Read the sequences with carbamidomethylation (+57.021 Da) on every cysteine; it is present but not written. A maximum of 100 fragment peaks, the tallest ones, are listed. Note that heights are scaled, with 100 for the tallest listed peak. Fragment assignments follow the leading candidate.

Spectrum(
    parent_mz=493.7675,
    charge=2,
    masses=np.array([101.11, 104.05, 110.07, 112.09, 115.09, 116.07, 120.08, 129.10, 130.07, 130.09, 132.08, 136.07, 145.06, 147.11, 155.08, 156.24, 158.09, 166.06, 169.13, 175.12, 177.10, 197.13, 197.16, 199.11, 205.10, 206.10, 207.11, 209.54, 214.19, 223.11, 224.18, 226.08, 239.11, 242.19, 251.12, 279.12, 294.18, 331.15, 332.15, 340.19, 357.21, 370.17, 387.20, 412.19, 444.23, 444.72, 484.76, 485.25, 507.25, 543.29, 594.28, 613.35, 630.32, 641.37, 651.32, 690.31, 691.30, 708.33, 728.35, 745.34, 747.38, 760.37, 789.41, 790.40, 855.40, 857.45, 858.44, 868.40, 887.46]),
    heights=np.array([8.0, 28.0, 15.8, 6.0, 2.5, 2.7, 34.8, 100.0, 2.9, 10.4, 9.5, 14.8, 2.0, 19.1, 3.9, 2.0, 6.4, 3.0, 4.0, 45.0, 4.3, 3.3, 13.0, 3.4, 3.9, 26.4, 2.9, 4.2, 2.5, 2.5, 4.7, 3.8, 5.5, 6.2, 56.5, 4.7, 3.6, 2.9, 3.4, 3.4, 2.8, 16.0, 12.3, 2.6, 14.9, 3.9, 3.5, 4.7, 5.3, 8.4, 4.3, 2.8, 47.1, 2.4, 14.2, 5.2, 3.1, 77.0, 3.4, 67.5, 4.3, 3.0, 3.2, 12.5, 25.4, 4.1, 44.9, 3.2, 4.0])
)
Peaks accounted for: 101.11: a1, 112.09: immonium R-NH3, 158.09: y1-NH3, 175.12: y1, 214.19: a2, 224.18: b2-H2O, 242.19: b2, 340.19: b3-NH3, 357.21: b3, 370.17: y3-NH3, 387.20: y3, 484.76: parent-H2O++, 485.25: parent-NH3++, 543.29: y5, 630.32: y6, 745.34: y7, 858.44: y8
Candidates, best first: {"KLDSGVPDR": 0.99}
Modifications: none | Molecular formula: C41H71N13O15 | Cleavages seen: 6 of 8 | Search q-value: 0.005 | Neutral mass: 985.520 Da | Residues whose order the peaks leave open: G5-V6, P7-D8

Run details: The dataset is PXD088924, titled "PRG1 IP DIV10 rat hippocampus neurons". The biological material was derived from Rattus norvegicus. Experimental condition: material: primary hippocampal neurons, immunoprecipitate; time: 10 days in vitro. Cleaved with trypsin. Measurements were performed with Q Exactive HF-X as the instrument. Fragment peaks have been charge-reduced to 1+ wherever their charge could be determined.